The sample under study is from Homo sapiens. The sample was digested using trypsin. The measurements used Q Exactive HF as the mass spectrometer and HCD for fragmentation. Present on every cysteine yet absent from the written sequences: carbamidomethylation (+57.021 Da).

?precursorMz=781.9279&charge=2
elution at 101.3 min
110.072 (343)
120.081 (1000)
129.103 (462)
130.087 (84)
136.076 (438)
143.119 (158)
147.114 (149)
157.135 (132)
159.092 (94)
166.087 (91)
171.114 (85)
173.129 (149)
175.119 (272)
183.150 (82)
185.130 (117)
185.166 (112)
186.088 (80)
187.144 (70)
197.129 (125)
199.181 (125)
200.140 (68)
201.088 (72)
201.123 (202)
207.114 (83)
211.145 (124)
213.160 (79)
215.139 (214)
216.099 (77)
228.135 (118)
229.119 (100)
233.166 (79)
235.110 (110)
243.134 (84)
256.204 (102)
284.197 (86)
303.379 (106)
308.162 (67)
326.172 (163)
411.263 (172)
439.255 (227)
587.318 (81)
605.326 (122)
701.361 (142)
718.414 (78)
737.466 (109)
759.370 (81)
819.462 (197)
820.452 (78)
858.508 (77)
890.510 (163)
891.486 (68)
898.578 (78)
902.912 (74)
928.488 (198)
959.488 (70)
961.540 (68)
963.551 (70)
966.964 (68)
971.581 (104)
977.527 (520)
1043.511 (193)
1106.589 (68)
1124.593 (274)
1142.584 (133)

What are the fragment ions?
120.081 imm F, 175.119 y1, 308.162 b3-H2O, 326.172 b3, 411.263 a4, 439.255 b4, 587.318 y5-H2O, 605.326 y5, 718.414 y6, 819.462 y7, 977.527 y9, 1106.589 y10-H2O, 1124.593 y10

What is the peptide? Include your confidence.
(-17.03)-QTLLFSATLTDTLR
P(correct): 99%

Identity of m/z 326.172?
m/z 326.172 = b3; the first 3 residues (QTL), charge 1+.